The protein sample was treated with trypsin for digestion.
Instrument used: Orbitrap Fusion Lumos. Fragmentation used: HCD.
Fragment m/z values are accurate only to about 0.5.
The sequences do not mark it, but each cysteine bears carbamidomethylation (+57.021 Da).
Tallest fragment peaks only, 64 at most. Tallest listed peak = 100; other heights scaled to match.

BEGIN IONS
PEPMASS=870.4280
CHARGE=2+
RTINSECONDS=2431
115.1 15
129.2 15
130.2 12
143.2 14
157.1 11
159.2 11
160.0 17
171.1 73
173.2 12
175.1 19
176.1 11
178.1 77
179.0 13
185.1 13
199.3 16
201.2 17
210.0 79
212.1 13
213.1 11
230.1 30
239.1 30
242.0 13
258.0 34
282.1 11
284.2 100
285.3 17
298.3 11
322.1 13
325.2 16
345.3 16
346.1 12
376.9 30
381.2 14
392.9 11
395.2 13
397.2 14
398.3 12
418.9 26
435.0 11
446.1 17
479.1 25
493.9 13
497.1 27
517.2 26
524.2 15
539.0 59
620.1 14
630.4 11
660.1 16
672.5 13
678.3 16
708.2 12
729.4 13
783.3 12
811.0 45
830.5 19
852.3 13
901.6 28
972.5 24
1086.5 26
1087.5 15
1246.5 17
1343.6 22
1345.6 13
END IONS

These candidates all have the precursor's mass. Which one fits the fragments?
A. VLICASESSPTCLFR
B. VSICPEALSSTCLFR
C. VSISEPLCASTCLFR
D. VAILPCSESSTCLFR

D
Matched b and y ions per candidate: 5 for A, 4 for B, 4 for C and 12 for D.

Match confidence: 99%
Ions assigned: 175.1 y1; 322.1 y2; 783.3 y6; 1086.5 y9; 1246.5 y10; 1343.6 y11; 672.5 y11(2+); 171.1 b2; 284.2 b3; 397.2 b4; 157.1 y1-H2O; 143.2 a2; 1087.5 y9+i